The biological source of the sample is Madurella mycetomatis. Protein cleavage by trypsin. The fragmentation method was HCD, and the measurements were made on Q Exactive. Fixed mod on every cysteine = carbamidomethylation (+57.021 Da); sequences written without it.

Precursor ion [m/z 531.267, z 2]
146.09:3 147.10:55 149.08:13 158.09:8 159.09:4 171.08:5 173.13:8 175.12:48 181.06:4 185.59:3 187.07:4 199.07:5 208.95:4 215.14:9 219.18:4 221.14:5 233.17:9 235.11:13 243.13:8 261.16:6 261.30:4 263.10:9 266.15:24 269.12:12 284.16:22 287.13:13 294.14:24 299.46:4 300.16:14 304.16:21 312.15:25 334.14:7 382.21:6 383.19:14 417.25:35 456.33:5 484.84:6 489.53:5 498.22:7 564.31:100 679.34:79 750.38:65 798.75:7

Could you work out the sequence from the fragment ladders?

The uncharged mass of the precursor at m/z 531.267 (2+) is 1060.519 Da.

The y series is read from the C-terminus and starts from water plus a proton (19.018):
y1 175.12: +156.10 = R
y2 304.16: +129.04 = E
y3 417.25: +113.09 = L/I
y4 564.31: +147.06 = F
y5 679.34: +115.03 = D
y6 750.38: +71.04 = A
The last y ion falls 311.15 short of MH+, which corresponds to a gap of unknown composition

b series (read from the N-terminus; start 1.007, a proton):
b? 199.07: +198.06 = a gap of unknown composition
b? 312.15: +113.08 = L/I
b? 383.19: +71.04 = A
b? 498.22: +115.03 = D

Partial sequence: [198.06 Da]LADFLER. L = Leu or Ile.

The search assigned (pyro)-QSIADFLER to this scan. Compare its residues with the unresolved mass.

198.06: (pyro)-QS, 198.064 by calculation
Whole peptide: calculated 1060.519 Da, measured 1060.519.

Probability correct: 99%
Ion assignments: 564.31 (y4), 679.34 (y5), 750.38 (y6), 175.12 (y1), 417.25 (y3), 312.15 (b3), 294.14 (b3-H2O), 284.16 (a3), 304.16 (y2), 383.19 (b4), 300.16 (internal-IAD), 287.13 (y2-NH3), 235.11 (internal-DF-CO), 263.10 (internal-DF), 233.17 (internal-FL-CO), 215.14 (internal-LE-CO), 243.13 (internal-LE), 158.09 (y1-NH3), 334.14 (internal-ADF), 498.22 (b5), 261.16 (internal-FL), 199.07 (b2), 171.08 (a2), 187.07 (internal-AD), 181.06 (b2-H2O)